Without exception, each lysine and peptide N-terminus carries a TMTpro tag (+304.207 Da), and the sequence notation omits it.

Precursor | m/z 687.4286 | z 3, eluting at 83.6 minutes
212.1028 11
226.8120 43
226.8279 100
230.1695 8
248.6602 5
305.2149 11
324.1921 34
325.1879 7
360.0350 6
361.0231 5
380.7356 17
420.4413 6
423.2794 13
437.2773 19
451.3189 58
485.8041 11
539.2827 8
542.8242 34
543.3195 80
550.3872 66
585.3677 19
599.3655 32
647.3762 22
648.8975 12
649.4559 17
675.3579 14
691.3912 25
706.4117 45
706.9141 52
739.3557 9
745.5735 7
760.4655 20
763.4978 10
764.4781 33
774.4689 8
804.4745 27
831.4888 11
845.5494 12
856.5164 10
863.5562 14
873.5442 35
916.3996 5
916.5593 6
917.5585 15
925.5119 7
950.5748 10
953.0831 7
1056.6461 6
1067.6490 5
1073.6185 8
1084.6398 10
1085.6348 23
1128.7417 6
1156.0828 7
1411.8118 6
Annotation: 212.1028 int PN; 305.2149 cleaved tag; 324.1921 b3^2; 325.1879 int IPN; 380.7356 b4^2; 437.2773 b5^2; 451.3189 y1; 485.8041 b6^2; 539.2827 int PNLVN(+0.98); 542.8242 b7^2; 550.3872 y2; 599.3655 b8^2; 647.3762 b3; 648.8975 b9^2; 649.4559 y3; 706.4117 b10^2; 706.9141 b10^2 M+1; 760.4655 b4; 764.4781 y4; 845.5494 a5; 856.5164 b5-NH3; 863.5562 y5; 873.5442 b5; 1056.6461 a7; 1084.6398 b7; 1411.8118 b10
First choice: RADLIPNLVN(+0.98)VVK
ID confidence: very strong
Lower-ranked matches: none
Mods: deamidation on N10; Monoisotopic mass: 2059.2651 Da; Mass error: -0.5 ppm; Backbone bonds with an ion: 10 of 12; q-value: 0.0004; Taxon: Bdellovibrio bacteriovorus

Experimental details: The protein sample was treated with trypsin for digestion. For these measurements the instrument was Orbitrap Fusion Lumos.